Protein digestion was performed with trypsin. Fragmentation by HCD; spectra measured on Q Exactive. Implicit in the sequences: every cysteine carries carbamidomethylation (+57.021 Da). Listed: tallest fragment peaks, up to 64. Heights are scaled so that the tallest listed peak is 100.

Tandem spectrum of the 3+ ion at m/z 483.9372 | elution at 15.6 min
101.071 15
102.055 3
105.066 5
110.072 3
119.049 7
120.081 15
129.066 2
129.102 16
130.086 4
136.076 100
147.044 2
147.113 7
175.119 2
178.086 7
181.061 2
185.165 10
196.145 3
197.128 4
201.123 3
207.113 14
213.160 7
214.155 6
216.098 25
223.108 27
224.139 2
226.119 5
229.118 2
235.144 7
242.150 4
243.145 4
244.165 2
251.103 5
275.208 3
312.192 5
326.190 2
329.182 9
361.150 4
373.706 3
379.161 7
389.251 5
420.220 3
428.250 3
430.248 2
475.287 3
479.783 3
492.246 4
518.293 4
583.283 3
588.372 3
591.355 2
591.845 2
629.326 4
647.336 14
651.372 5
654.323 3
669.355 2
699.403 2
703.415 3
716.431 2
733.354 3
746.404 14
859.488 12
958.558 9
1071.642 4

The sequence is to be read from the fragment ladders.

The neutral mass is 1448.790 Da for the 3+ precursor at m/z 483.9372.

y series, C-terminal residue first, counted from water plus a proton (19.018):
y1 147.113: +128.095 = K
y2 275.208: +128.095 = K
y3 389.251: +114.043 = N
y4 518.293: +129.042 = E
y5 647.336: +129.043 = E
y6 746.404: +99.068 = V
y7 859.488: +113.084 = L/I
y8 958.558: +99.070 = V
y9 1071.642: +113.084 = L/I
Going from the last y ion to the whole peptide (MH+): 378.16 = unidentified residues

b ladder as read from the N-terminus, with a proton (1.007) as the base:
b2 251.103: +250.096 = a gap that could be S + Y
b3 379.161: +128.058 = Q
b4 492.246: +113.085 = L/I

Together the steps give [250.096]QLVLVEENKK, with each open stretch written as its mass. Mass does not tell L from I, so L stands for either.

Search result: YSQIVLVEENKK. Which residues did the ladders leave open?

250.096 = YS (calculated 250.095)
Whole peptide: calculated 1448.787 Da, measured 1448.790.

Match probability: 99%
Assigned peaks: y1 = 147.113, y2 = 275.208, y3 = 389.251, y4 = 518.293, y5 = 647.336, y6 = 746.404, y6(2+) = 373.706, y7 = 859.488, y7(2+) = 430.248, y8 = 958.558, y8(2+) = 479.783, y9 = 1071.642, b2 = 251.103, b3 = 379.161, b4 = 492.246, y1-18 = 129.102, y1-17 = 130.086, y5-18 = 629.326, y10-17(2+) = 591.845, b3-18 = 361.150, a2 = 223.108, internal-IV-28 = 185.165, internal-VE-28 = 201.123, internal-IV = 213.160, internal-QI-28 = 214.155, internal-SQ = 216.098, internal-VE = 229.118, internal-QI = 242.150, internal-NK = 243.145, internal-SQI = 329.182, internal-SQIV = 428.250, imm(Q) = 101.071, imm(E) = 102.055, imm(Y) = 136.076